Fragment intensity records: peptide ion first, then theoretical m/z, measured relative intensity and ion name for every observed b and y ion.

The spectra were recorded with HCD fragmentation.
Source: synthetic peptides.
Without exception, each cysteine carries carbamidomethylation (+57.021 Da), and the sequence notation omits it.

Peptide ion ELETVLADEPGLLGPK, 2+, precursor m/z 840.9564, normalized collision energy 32
243.13: 0.25 "b2"
244.17: 0.06 "y2"
301.19: 0.29 "y3"
372.18: 0.14 "b3"
414.27: 0.20 "y4"
473.22: 0.13 "b4"
527.36: 0.04 "y5"
572.29: 0.09 "b5"
584.38: 0.03 "y6"
681.43: 0.73 "y7"
685.38: 0.03 "b6"
810.47: 0.29 "y8"
925.50: 0.50 "y9"
996.54: 0.80 "y10"
1109.62: 1.00 "y11"
1208.69: 0.19 "y12"
1309.74: 0.15 "y13"
1438.78: 0.04 "y14"

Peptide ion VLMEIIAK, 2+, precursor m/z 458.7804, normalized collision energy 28
147.11: 0.03 "y1"
213.16: 0.25 "b2"
218.15: 0.08 "y2"
331.23: 0.12 "y3"
344.20: 0.01 "b3"
352.70: 0.02 "y6(2+)"
409.25: 0.04 "y7(2+)"
444.32: 0.09 "y4"
473.24: 0.01 "b4"
573.36: 0.16 "y5"
704.40: 1.00 "y6"
817.49: 0.31 "y7"

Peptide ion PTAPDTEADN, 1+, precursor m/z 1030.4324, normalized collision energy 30
270.14: 0.18 "b3"
482.22: 0.31 "b5"
712.31: 0.24 "b7"
761.29: 1.00 "y7"
783.35: 0.15 "b8"
832.33: 0.29 "y8"
898.38: 0.30 "b9"

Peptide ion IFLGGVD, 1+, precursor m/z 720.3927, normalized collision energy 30
134.04: 0.07 "y1"
233.11: 0.13 "y2"
261.16: 1.00 "b2"
290.13: 0.09 "y3"
347.16: 0.19 "y4"
374.24: 0.18 "b3"
431.27: 0.18 "b4"
460.24: 0.86 "y5"
488.29: 0.21 "b5"
587.36: 0.54 "b6"
607.31: 0.13 "y6"

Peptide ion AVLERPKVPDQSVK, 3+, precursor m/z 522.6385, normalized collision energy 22
147.11: 0.04 "y1"
171.11: 0.24 "b2"
284.20: 0.02 "b3"
337.18: 0.18 "y6(2+)"
386.71: 0.04 "y7(2+)"
447.28: 0.20 "b8(2+)"
461.27: 0.04 "y4"
499.29: 0.06 "y9(2+)"
553.32: 0.08 "b10(2+)"
577.34: 0.04 "y10(2+)"
641.86: 0.16 "y11(2+)"
673.35: 0.20 "y6"
698.40: 1.00 "y12(2+)"
710.40: 0.04 "b13(2+)"
747.94: 0.04 "y13(2+)"
794.49: 0.04 "b7"
893.56: 0.04 "b8"

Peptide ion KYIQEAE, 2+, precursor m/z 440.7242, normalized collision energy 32
148.06: 1.00 "y1"
219.10: 0.29 "y2"
267.16: 0.05 "b4(2+)"
292.17: 0.09 "b2"
331.68: 0.03 "b5(2+)"
405.25: 0.23 "b3"
533.31: 0.15 "b4"
662.35: 0.32 "b5"
733.39: 0.07 "b6"

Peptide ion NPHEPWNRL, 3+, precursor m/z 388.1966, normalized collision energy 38
132.10: 0.06 "y1"
212.10: 0.04 "b2"
288.20: 0.12 "y2"
343.19: 0.03 "y5(2+)"
349.16: 0.06 "b3"
402.25: 1.00 "y3"
476.24: 0.03 "y7(2+)"
478.20: 0.02 "b4"
588.33: 0.23 "y4"
685.38: 0.40 "y5"
814.42: 0.08 "y6"
951.48: 0.02 "y7"

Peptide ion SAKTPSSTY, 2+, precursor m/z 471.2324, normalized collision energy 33
159.08: 0.16 "b2"
182.08: 1.00 "y1"
283.13: 0.29 "y2"
287.17: 0.08 "b3"
388.22: 0.29 "b4"
485.27: 0.03 "b5"
554.25: 0.11 "y5"
572.30: 0.11 "b6"
655.29: 0.05 "y6"
659.34: 0.14 "b7"
760.38: 0.10 "b8"
783.39: 0.20 "y7"
854.43: 0.03 "y8"

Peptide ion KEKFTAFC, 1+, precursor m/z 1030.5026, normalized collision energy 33
179.05: 0.32 "y1"
258.14: 0.38 "b2"
326.12: 0.47 "y2"
386.24: 0.56 "b3"
397.15: 0.07 "y3"
498.20: 0.04 "y4"
533.31: 0.57 "b4"
634.36: 0.43 "b5"
645.27: 0.10 "y5"
705.39: 0.96 "b6"
773.37: 0.44 "y6"
852.46: 1.00 "b7"
902.41: 0.11 "y7"

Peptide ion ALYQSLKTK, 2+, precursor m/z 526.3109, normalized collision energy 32
147.11: 0.09 "y1"
185.13: 0.43 "b2"
248.16: 0.17 "y2"
348.19: 0.08 "b3"
352.72: 0.04 "y6(2+)"
376.26: 0.15 "y3"
434.25: 0.61 "y7(2+)"
476.25: 0.02 "b4"
489.34: 0.12 "y4"
490.79: 0.21 "y8(2+)"
563.28: 0.02 "b5"
576.37: 0.73 "y5"
676.37: 0.01 "b6"
704.43: 0.51 "y6"
867.49: 1.00 "y7"
905.51: 0.03 "b8"
980.58: 0.03 "y8"

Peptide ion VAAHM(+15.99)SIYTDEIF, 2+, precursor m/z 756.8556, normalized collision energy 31
166.09: 0.21 "y1"
171.11: 0.09 "b2"
279.17: 0.33 "y2"
379.21: 0.09 "b4"
445.22: 0.17 "b8(2+)"
495.74: 0.10 "b9(2+)"
526.24: 0.22 "b5"
553.25: 0.60 "b10(2+)"
613.28: 0.24 "b6"
617.77: 0.17 "b11(2+)"
726.36: 0.92 "b7"
889.42: 0.54 "b8"
990.47: 0.15 "b9"
1105.50: 0.60 "b10"
1234.54: 1.00 "b11"

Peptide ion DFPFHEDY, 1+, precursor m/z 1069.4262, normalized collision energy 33
182.08: 0.06 "y1"
263.10: 0.16 "b2"
360.16: 0.22 "b3"
563.21: 1.00 "y4"
644.28: 0.27 "b5"
710.28: 0.10 "y5"
773.33: 0.29 "b6"
807.33: 0.57 "y6"
888.35: 0.07 "b7"
954.40: 0.17 "y7"

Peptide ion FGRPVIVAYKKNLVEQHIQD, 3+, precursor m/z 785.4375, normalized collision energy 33
134.04: 0.49 "y1"
262.10: 0.42 "y2"
361.20: 0.72 "b3"
375.19: 0.11 "y3"
512.25: 0.37 "y4"
557.32: 0.26 "b5"
612.32: 0.12 "y10(2+)"
630.38: 0.22 "b11(2+)"
640.30: 0.09 "y5"
670.40: 0.65 "b6"
687.41: 0.46 "b12(2+)"
743.95: 0.32 "b13(2+)"
769.47: 0.52 "b7"
793.48: 0.28 "b14(2+)"
840.51: 1.00 "b8"
858.00: 0.23 "b15(2+)"
868.42: 0.25 "y7"
922.03: 0.71 "b16(2+)"
990.56: 0.52 "b17(2+)"
1003.57: 0.86 "b9"
1095.54: 0.23 "y9"
1131.67: 0.60 "b10"

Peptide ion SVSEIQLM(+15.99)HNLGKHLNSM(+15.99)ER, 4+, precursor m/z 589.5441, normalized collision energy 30
175.12: 0.03 "y1"
187.11: 0.23 "b2"
274.14: 0.02 "b3"
451.71: 0.12 "y7(2+)"
533.59: 0.02 "y13(3+)"
544.27: 0.04 "y9(2+)"
571.28: 0.09 "y14(3+)"
578.28: 0.02 "b10(2+)"
600.81: 0.01 "y10(2+)"
613.97: 0.08 "y15(3+)"
634.82: 0.01 "b11(2+)"
651.66: 0.25 "y16(3+)"
657.83: 0.04 "y11(2+)"
694.68: 0.12 "y17(3+)"
723.69: 1.00 "y18(3+)"
726.36: 0.10 "y12(2+)"
727.38: 0.02 "b13(2+)"
765.36: 0.04 "y6"
799.88: 0.06 "y13(2+)"
856.42: 0.09 "y14(2+)"
902.41: 0.04 "y7"
920.45: 0.05 "y15(2+)"
976.99: 0.02 "y16(2+)"